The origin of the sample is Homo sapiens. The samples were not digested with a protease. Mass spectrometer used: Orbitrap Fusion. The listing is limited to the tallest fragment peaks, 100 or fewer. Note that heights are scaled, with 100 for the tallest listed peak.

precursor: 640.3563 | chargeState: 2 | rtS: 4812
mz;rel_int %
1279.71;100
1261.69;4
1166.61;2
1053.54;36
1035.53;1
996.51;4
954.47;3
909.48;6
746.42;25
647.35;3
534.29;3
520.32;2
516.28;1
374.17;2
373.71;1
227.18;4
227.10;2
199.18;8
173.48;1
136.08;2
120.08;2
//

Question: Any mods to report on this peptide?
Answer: No modification to report.

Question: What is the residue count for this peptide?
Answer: Residue count: 11.

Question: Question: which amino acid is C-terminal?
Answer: Residue: valine (V).

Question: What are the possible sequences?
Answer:
  LLGSYPEFVRV: 99%

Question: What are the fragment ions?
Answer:
* 520.32 = y4
* 746.42 = y6
* 373.71 = y6++
* 909.48 = y7
* 996.51 = y8
* 1053.54 = y9
* 1166.61 = y10
* 227.18 = b2
* 534.29 = b5
* 1035.53 = y9-H2O
* 516.28 = b5-H2O
* 199.18 = a2
* 1279.71 = precursor
* 227.10 = PE internal
* 374.17 = PEF internal
* 120.08 = F immonium
* 136.08 = Y immonium